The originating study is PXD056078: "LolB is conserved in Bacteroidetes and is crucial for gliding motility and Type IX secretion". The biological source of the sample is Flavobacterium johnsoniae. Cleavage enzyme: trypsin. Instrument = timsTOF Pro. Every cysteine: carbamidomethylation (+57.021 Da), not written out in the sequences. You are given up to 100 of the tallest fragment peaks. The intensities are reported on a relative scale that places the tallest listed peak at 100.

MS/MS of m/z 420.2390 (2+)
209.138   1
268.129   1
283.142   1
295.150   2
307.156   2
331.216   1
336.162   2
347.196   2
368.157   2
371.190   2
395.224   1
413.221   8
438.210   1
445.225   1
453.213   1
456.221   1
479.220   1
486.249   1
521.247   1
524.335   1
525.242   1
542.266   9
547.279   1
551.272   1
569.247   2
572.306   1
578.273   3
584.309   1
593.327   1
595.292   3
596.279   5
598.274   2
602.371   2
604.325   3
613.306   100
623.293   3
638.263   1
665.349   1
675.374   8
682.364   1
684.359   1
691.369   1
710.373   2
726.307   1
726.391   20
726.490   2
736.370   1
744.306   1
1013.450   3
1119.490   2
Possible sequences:
#1 LIAETHR	0.99
Modified residues: none; Theoretical neutral mass: 838.4661 Da; Precursor error: -3.2 ppm; Intensity explained: 70%; Measured neutral mass: 838.463 Da; Order taken from the database: T5-H6
Peak labels: 295.15 y2-NH3; 307.16 y5++; 368.16 int. ETH; 413.22 y3; 525.24 y4-NH3; 542.27 y4; 595.29 y5-H2O; 596.28 y5-NH3; 613.31 y5; 665.35 b6; 726.39 y6